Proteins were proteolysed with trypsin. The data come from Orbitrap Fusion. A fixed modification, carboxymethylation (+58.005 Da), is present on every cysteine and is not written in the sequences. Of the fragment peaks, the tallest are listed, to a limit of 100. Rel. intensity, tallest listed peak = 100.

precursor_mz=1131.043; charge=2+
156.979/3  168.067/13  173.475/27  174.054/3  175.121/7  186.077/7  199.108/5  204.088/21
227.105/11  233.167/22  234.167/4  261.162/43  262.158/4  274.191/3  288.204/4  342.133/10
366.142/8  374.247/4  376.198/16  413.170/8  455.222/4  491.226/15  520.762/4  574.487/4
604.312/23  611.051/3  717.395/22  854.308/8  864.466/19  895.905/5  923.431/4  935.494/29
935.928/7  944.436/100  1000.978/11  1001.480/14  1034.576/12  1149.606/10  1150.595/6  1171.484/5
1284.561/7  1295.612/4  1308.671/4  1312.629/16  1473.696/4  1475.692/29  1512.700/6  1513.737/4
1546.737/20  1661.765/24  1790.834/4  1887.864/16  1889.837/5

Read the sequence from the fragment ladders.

Taking the precursor at m/z 1131.043 with its charge of 2+, we get a neutral mass of 2260.071 Da.

y series, C-terminal residue first, counted from water plus a proton (19.018):
y1 175.121: +156.103 = R
y3 376.198: +201.077 = possibly N + S (order not shown)
y4 491.226: +115.028 = D
y5 604.312: +113.086 = L/I
y6 717.395: +113.083 = L/I
y7 864.466: +147.071 = F
y8 935.494: +71.028 = A
y9 1034.576: +99.082 = V
y10 1149.606: +115.030 = D
y11 1312.629: +163.023 = M(+31.99)
y12 1475.692: +163.063 = Y
y13 1546.737: +71.045 = A
y14 1661.765: +115.028 = D
y16 1887.864: +226.099 = possibly E + P (order not shown)
From: last y ion; to: whole peptide (MH+); difference: 373.21 = an open gap

Reading from the N-terminal end, the b series starts at a proton (1.007):
b2 261.162: +260.155 = possibly F + L/I (order not shown)
b3 374.247: +113.085 = L/I

These singly charged ions give only part of the sequence: <260.155>L<226.099>DAYM[Dioxidation]DVAFLLD<201.077>R. Leu and Ile weigh the same, so both are written L.

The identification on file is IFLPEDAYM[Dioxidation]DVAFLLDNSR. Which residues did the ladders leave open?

260.155 = IF (calculated 260.152)
226.099 = PE (calculated 226.095)
201.077 = NS (calculated 201.075)
Total: 2260.072 Da calculated, 2260.071 Da from the precursor.

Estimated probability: 90%
Assigned peaks:
ion	m/z
y16++	944.436
b2	261.162
y8	935.494
y12	1475.692
y14	1661.765
y5	604.312
y6	717.395
a2	233.167
y13	1546.737
y7	864.466
y11	1312.629
y3	376.198
y16	1887.864
y4	491.226
y17++ isotope	1001.480
y9	1034.576
int PE	227.105
y17++	1000.978
int PED	342.133
y10	1149.606
int PEDA	413.170
y1	175.121
y16-NH3++	935.928
int PE-CO	199.108
y15++	895.905
y11-NH3	1295.612
b3	374.247